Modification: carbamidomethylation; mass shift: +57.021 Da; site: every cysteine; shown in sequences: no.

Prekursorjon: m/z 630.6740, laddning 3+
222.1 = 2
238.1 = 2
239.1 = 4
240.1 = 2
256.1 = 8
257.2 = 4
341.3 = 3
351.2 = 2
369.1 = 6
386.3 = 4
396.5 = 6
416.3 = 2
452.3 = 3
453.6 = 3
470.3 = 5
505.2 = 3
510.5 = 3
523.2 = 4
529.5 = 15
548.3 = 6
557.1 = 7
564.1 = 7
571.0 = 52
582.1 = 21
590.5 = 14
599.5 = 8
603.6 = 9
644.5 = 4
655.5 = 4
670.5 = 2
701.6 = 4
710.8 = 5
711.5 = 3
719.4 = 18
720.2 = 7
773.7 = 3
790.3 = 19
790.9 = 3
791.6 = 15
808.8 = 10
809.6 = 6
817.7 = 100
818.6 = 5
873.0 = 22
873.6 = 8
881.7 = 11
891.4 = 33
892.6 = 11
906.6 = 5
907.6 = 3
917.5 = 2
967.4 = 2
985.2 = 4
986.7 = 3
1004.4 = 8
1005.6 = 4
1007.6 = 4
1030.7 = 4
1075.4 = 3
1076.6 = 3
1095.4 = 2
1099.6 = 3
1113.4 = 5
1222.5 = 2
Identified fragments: 416.3 = y3 +LKR, 529.5 = y4 +I, 644.5 = y5 +D, 906.6 = y7 +N[Deamidated]F, 1007.6 = y8 +T, 1222.5 = y10 +NT, 655.5 = y11(2+) +S, 719.4 = y12(2+) +Q, 817.7 = y14(2+) +PV, 881.7 = y15(2+) +Q, 1099.6 = b10, 582.1 = y15-H2O(3+), 239.1 = b2-H2O, 808.8 = y14-H2O(2+) or y14-NH3(2+), 873.0 = y15-NH3(2+) or y15-H2O(2+), 907.6 = y7 13C
Hits:
#1 KQPVQSNTTN[Deamidated]FDILKR (very high, 98%)
Modified residues: deamidation on N10 | Calculated monoisotopic mass: 1889.0007 Da | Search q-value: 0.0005 | Precursor neutral mass: 1889.000 Da

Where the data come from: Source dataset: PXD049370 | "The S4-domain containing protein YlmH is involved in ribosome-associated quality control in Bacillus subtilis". Organism of origin: Bacillus subtilis subsp. subtilis str. 168. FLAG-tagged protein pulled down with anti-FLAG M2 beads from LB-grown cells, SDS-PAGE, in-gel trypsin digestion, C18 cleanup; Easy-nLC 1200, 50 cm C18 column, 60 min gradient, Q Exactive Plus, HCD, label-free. Sample conditions: strain: 168; material: cells; medium: LB; extract: anti-FLAG affinity pull-down, in-gel tryptic digest. Peptides were generated by digestion with trypsin. Recorded on Q Exactive Plus. The fragment scans are low resolution (about ±0.5 m/z).